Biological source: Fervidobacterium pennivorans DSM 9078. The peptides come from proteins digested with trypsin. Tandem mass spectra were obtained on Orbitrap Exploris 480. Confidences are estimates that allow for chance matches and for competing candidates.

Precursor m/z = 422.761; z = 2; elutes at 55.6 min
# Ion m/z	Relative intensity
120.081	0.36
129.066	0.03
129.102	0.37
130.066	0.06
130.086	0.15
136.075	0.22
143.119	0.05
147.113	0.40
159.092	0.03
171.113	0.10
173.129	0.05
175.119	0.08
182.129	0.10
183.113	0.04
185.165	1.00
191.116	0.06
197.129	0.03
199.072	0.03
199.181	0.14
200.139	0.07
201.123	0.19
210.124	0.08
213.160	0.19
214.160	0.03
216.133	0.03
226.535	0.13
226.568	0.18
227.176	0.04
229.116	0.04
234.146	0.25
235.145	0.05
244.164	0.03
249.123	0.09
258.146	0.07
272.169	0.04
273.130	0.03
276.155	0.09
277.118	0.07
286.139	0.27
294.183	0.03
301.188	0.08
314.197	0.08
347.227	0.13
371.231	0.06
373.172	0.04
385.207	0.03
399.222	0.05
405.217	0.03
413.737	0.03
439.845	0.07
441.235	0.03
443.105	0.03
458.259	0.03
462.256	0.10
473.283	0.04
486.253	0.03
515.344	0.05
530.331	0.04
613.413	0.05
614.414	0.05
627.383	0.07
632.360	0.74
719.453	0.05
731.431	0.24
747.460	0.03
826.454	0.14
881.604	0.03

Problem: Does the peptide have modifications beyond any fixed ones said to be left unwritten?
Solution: No modifications to list.

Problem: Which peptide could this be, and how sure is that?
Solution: LVGLDLSK
Posterior probability: 98%
Alternative assignments: n/a

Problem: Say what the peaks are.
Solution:
  129.102 y1-H2O
  130.086 y1-NH3
  143.119 int. GL-CO
  147.113 y1
  171.113 int. GL
  173.129 int. LS-CO
  183.113 int. LS-H2O
  185.165 a2
  201.123 int. LS
  213.160 b2
  216.133 y2-H2O
  229.116 int. LD
  234.146 y2
  286.139 int. GLD
  347.227 y3
  385.207 int. VGLD
  399.222 int. GLDL
  462.256 y4
  632.360 y6
  731.431 y7

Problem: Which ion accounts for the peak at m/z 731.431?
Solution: m/z 731.431 is identified as y7, representing the last 7 residues (VGLDLSK), charge 1+.

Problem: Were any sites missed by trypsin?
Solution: The peptide contains none.